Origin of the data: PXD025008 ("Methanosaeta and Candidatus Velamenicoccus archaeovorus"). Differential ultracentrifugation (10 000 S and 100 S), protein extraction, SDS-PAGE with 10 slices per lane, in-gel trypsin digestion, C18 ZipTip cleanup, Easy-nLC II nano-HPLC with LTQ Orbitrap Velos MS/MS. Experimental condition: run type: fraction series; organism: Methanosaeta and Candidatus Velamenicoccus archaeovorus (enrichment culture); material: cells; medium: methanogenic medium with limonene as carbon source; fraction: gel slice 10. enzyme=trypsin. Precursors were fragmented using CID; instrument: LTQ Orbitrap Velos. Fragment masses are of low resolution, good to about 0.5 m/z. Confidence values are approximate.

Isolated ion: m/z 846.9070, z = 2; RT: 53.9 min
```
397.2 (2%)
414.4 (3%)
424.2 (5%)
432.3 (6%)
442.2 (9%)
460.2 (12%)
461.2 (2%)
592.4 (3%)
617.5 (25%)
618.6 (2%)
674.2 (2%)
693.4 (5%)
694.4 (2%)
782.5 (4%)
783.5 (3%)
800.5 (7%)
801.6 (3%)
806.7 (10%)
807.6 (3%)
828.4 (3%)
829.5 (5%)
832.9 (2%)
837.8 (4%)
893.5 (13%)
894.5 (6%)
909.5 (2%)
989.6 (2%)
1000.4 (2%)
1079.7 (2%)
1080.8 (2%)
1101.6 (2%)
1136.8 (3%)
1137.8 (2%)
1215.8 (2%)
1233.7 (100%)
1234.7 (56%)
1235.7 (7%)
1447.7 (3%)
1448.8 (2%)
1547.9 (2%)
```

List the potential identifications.
SSDGLPGWSLTSSGDVK
Estimated confidence: almost certain, 99%

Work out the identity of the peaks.
ion	m/z
a5	432.3
b5-H2O	442.2
b5	460.2
b5 M+1	461.2
y6	592.4
y12++	617.5
y7	693.4
y7 M+1	694.4
b8-H2O	782.5
b8	800.5
b8 M+1	801.6
y8	806.7
y8 M+1	807.6
y9	893.5
y9 M+1	894.5
b10	1000.4
y10	1079.7
y10 M+1	1080.8
b11	1101.6
y11	1136.8
y11 M+1	1137.8
y12	1233.7
y12 M+1	1234.7
b15	1447.7
b15 M+1	1448.8